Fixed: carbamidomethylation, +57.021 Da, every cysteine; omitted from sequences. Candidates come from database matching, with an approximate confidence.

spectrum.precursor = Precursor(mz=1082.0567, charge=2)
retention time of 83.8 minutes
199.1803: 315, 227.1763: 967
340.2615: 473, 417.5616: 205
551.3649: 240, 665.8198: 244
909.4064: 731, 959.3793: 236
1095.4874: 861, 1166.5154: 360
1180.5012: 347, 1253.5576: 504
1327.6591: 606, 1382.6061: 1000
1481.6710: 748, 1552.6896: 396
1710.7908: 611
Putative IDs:
1) ILLLGTAVESAWGDEQSAFR (99%)
Molecular formula: C97H151N25O31
Calculated mass: 2162.1008 Da
Precursor error: -0.9 ppm
Bonds covered: 10 of 19
Protein: Gap junction alpha-1 protein (GJA1, P17302)
Protein's organism: Homo sapiens
Neutral mass: 2162.099 Da
Interpreted peaks:
mz,ion
909.4064,y8
1095.4874,y9 +W
1166.5154,y10 +A
1253.5576,y11 +S
1382.6061,y12 +E
1481.6710,y13 +V
1552.6896,y14 +A
1710.7908,y16 +GT
227.1763,b2 +IL
340.2615,b3 +L
199.1803,a2

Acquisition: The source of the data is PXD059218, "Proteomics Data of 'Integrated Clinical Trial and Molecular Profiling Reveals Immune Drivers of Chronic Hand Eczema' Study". Organism: Homo sapiens. Cleaved with trypsin. Peptides were fragmented with HCD and the spectra were recorded on Orbitrap Exploris 480.